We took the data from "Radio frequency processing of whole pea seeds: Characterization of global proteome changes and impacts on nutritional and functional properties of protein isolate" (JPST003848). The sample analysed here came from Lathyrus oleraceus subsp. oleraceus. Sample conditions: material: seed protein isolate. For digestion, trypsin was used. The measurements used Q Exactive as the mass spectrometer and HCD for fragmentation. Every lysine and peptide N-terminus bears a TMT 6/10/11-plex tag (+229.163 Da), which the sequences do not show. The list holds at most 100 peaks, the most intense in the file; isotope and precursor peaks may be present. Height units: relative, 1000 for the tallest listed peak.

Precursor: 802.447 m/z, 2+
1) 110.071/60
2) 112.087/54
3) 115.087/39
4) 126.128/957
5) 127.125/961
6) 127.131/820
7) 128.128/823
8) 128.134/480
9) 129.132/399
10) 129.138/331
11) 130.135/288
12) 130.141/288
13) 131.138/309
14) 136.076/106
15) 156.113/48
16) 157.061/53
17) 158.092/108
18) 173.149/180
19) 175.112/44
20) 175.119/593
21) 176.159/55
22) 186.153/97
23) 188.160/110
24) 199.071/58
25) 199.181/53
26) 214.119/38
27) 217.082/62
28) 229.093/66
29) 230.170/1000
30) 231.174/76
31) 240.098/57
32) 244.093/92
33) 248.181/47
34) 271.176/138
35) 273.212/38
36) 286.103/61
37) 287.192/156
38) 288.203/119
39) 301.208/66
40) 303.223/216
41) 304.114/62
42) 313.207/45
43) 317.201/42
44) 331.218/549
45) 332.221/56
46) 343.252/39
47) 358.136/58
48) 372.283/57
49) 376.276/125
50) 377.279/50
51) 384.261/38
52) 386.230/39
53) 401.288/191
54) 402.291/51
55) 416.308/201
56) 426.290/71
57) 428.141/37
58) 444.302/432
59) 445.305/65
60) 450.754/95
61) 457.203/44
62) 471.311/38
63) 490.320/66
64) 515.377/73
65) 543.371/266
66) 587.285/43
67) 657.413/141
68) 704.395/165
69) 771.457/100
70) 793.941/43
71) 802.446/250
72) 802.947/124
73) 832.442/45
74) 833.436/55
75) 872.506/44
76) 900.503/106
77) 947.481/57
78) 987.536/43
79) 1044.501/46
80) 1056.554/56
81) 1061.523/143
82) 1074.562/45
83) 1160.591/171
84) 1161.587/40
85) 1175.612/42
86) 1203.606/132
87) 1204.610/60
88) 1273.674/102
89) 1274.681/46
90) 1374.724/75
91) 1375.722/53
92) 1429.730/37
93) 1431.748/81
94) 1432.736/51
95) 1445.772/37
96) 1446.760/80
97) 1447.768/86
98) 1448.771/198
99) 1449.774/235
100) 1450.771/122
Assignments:
- imm(R-NH3), 112.087
- reporter ion, 126.128
- reporter ion, 127.125
- reporter ion, 127.131
- reporter ion, 128.128
- reporter ion, 128.134
- reporter ion, 129.132
- reporter ion, 129.138
- reporter ion, 130.135
- reporter ion, 130.141
- reporter ion, 131.138
- y1-NH3, 158.092
- y1, 175.119
- internal ES-H2O, 199.071
- internal VN, 214.119
- internal ES, 217.082
- internal NN, 229.093
- tag ion, 230.170
- tag ion isotope, 231.174
- internal NE, 244.093
- y2-NH3, 271.176
- internal ESS-H2O, 286.103
- y2, 288.203
- a1, 303.223
- internal ESS, 304.114
- b1, 331.218
- b1 isotope, 332.221
- internal NNE, 358.136
- y3-NH3, 384.261
- y3, 401.288
- y3 isotope, 402.291
- a2, 416.308
- b2-H2O, 426.290
- b2, 444.302
- b2 isotope, 445.305
- internal VNNE, 457.203
- a3, 515.377
- b3, 543.371
- b4, 657.413
- y6, 704.395
- b5, 771.457
- p-NH3^2+, 793.941
- p^2+, 802.446
- p^2+ isotope, 802.947
- y7, 833.436
- a6, 872.506
- b6, 900.503
- y8, 947.481
- b7, 987.536
- y9-NH3, 1044.501
- b8-H2O, 1056.554
- y9, 1061.523
- b8, 1074.562
- y10, 1160.591
- y10 isotope, 1161.587
- a9, 1175.612
- b9, 1203.606
- b9 isotope, 1204.610
- y11, 1273.674
- y11 isotope, 1274.681
Proposed sequence: TIVNNESSEIIR (prob. 99%)
Mods: only the fixed ones | Elemental formula: C65[13C]4H119N18[15N]O24 | Cleavages seen: 11 of 11 | From protein: GST C-terminal domain-containing protein (KIW84_073358, A0A9D4ZX85) | Residues: 170-181 | Protein's organism: Pisum sativum | Measured neutral mass: 1602.879 Da